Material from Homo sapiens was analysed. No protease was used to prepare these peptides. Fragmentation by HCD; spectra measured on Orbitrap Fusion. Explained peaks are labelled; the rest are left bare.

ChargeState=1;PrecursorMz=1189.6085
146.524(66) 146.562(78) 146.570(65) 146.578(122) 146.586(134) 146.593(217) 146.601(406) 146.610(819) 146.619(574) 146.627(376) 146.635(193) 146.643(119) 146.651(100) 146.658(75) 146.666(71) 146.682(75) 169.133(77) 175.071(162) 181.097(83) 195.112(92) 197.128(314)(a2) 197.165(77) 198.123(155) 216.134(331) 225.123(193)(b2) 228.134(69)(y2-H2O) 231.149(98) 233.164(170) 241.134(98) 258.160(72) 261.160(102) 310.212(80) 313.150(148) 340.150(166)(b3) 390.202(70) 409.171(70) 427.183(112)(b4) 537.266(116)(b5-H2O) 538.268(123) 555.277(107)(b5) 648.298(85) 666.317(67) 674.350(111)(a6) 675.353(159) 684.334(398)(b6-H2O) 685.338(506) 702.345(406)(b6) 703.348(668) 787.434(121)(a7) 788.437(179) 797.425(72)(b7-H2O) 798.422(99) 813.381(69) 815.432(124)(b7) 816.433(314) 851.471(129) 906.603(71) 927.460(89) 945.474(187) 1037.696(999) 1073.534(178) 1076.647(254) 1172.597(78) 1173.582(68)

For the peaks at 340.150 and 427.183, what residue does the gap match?
Between the peaks lies a gap of 87.033, matching serine (S), for which the residue mass is 87.032.

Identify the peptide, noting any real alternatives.
(-17.03)-QLDSKFLEQV
Probability correct: 0.99

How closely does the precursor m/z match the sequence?
From the calculated m/z, 1189.6099, an error of -1.2 ppm follows.

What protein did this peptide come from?
Signal transducer and activator of transcription 1-alpha/beta (STAT1, P42224), residues 9 to 18.

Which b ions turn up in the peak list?
b2, b3, b4, b5, b6 and b7.

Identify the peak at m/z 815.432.
Identity of m/z 815.432: b7 - the first 7 residues (QLDSKFL), charge 1+.